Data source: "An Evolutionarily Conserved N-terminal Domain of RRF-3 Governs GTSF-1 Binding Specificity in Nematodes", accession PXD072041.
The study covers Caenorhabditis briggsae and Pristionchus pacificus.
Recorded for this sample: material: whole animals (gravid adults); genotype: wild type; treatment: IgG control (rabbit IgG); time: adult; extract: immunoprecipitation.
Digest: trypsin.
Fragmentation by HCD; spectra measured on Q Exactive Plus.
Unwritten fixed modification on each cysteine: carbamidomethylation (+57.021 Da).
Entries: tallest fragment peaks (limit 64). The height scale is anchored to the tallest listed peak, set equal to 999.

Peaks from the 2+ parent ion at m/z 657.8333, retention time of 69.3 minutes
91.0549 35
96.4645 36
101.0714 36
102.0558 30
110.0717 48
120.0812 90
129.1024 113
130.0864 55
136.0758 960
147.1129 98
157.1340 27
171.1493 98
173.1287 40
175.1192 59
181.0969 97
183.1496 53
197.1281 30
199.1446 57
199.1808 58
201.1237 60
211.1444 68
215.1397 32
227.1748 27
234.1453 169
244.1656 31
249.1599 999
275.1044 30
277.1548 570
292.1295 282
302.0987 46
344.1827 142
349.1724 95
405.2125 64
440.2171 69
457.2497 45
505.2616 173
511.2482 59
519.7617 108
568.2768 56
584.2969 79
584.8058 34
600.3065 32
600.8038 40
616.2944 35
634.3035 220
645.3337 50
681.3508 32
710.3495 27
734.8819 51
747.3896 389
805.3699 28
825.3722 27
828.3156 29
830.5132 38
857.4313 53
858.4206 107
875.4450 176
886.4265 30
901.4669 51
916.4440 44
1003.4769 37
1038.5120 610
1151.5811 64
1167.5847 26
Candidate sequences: {"YLYQIEGVDSK": "99%"}
Chemical formula: C60H91N13O20
Calculated monoisotopic mass: 1313.6503 Da
Error: +1.3 ppm
Backbone bonds with an ion: 8 of 10
Protein: VWA domain-containing protein (WBGene00117461, A0A2A6CH16)
Protein positions: 264-274
Precursor neutral mass: 1313.652 Da
Stretches of unproven order: Y1-L2, G7-V8
Explained peaks: y1 147.1129 | y2 234.1453 | y3 349.1724 | y5 505.2616 | y6 634.3035 | y7 747.3896 | y8 875.4450 | y9 1038.5120 | y9++ 519.7617 | b2 277.1548 | b3 440.2171 | b4 568.2768 | y1-H2O 129.1024 | y1-NH3 130.0864 | y6-H2O 616.2944 | y8-H2O 857.4313 | y8-NH3 858.4206 | y9-NH3++ 511.2482 | a2 249.1599 | internal YQ 292.1295 | internal LYQ 405.2125 | Imm-Q 101.0714 | Imm-E 102.0558 | Imm-Y 136.0758